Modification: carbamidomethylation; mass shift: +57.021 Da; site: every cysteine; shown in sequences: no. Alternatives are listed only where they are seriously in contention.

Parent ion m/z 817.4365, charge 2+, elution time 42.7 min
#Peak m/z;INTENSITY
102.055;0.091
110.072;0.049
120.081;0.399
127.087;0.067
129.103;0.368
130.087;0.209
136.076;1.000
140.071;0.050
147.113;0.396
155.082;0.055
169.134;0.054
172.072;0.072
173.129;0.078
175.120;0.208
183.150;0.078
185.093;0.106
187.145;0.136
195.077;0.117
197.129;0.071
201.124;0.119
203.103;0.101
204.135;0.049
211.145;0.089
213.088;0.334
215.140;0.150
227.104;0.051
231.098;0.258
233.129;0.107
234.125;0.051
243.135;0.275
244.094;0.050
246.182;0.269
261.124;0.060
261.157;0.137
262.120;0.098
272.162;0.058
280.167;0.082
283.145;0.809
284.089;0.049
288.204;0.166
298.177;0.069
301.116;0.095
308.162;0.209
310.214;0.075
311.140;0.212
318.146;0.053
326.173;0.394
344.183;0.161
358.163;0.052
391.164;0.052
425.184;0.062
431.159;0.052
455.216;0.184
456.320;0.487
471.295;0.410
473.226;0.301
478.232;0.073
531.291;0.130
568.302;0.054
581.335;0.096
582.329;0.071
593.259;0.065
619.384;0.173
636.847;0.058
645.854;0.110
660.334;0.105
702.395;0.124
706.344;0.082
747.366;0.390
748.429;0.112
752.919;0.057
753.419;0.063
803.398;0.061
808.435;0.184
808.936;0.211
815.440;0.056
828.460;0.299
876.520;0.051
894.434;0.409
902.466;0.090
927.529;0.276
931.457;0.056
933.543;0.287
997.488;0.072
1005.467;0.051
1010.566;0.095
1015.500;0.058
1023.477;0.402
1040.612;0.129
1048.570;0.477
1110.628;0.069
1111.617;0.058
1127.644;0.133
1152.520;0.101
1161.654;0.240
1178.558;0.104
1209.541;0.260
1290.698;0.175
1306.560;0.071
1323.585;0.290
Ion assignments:
ion	m/z
y1+	147.113
y2+	246.182
y4+	456.320
y5+	619.384
y6+	748.429
y7+	876.520
y8+	933.543
y9+	1048.570
y10+	1161.654
y10++	581.335
y11+	1290.698
y11++	645.854
y12++	702.395
y13++	752.919
b2+	231.098
b3+	344.183
b4+	473.226
b9+	1015.500
b10+	1178.558
y1-H2O+	129.103
y1-NH3+	130.087
y11-H2O++	636.847
b2-H2O+	213.088
b3-H2O+	326.173
b4-H2O+	455.216
b5-H2O+	568.302
b9-H2O+	997.488
a1+	102.055
a2+	203.103
p-H2O++	808.435
internal PL-CO	183.150
internal TI-CO	187.145
internal TI-H2O	197.129
internal PL	211.145
internal TI	215.140
internal YP-CO	233.129
internal IE	243.135
internal YP	261.124
internal PLV	310.214
internal EID	358.163
internal GKEY	478.232
immonium Y	136.076
y13++ M+1	753.419
p-H2O++ M+1	808.936
Likeliest peptide: ETIEIDGKEYPLVK (near certain, 99%)
PTMs: none
Elemental formula: C74H120N16O25
Calculated mass: 1632.8611 Da
Error: -1.6 ppm
Cleavages seen: 12 of 13
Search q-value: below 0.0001
Likely also present: YFNGEEFSENEIR (2+), giving y1+ 175.120, y2+ 288.204, b2+ 311.140, b3+ 425.184, y4+ 531.291, y5+ 660.334, y6+ 747.366, y7+ 894.434, y8+ 1023.477, y9+ 1152.520, y10+ 1209.541, y11+ 1323.585

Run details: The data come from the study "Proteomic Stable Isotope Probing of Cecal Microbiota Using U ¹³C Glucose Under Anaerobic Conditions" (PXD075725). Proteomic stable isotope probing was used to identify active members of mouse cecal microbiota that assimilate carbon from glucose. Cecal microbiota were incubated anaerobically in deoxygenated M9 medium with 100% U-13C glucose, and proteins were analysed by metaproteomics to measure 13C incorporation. The sample: organism: mouse cecal microbiota; treatment: 100% U-13C glucose labelling; medium: deoxygenated M9 medium with 0.3 g/L sodium thioglycolate; setting: anaerobic incubation. Proteolysis: trypsin. Fragmentation by HCD; spectra measured on Orbitrap Fusion Lumos.